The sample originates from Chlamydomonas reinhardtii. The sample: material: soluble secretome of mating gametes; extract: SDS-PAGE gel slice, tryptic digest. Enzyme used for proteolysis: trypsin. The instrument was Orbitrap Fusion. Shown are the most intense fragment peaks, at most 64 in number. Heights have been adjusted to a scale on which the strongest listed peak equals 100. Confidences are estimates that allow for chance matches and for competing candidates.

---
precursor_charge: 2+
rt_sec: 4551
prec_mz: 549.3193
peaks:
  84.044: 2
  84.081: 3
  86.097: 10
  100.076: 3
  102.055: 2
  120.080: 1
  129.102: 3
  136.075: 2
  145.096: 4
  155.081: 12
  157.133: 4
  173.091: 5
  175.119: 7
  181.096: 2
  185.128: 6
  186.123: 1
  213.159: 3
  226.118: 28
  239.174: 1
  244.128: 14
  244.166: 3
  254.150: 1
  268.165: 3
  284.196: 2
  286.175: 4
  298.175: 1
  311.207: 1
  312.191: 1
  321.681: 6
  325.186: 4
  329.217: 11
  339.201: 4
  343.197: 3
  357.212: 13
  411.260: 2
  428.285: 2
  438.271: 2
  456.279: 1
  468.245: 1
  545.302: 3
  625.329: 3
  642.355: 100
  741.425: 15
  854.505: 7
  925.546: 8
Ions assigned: 84.04 is imm E-H2O, 86.10 is imm L/I, 102.06 is imm E, 145.10 is a2, 155.08 is b2-H2O, 157.13 is internal-AL-CO, 173.09 is b2, 175.12 is y1, 185.13 is internal-AL, 213.16 is internal-LV, 226.12 is b3-H2O, 244.13 is b3, 254.15 is internal-VPG, 268.17 is internal-PGL, 284.20 is internal-ALV, 286.18 is internal-TAL, 321.68 is y6(2+), 329.22 is a4, 339.20 is b4-H2O, 357.21 is b4, 428.29 is a5, 438.27 is b5-H2O, 456.28 is b5, 468.25 is internal-PGLAE, 545.30 is y5, 625.33 is y6-NH3, 642.36 is y6, 741.43 is y7, 854.51 is y8, 925.55 is y9
Top candidate: ATALVPGLAER
Match confidence: 99%
Modified residues: none
Formula: C48H84N14O15
Precursor error: -0.0 ppm
Intensity explained: 90%
Cleavages seen: 6 of 10
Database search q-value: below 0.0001
Source protein: FAD dependent oxidoreductase domain-containing protein (CHLRE_16g690767v5, A0A2K3CW93)
Taxon: Chlamydomonas reinhardtii
Neutral mass: 1096.624 Da
Residues the ladder does not order: A1-T2, G7-E10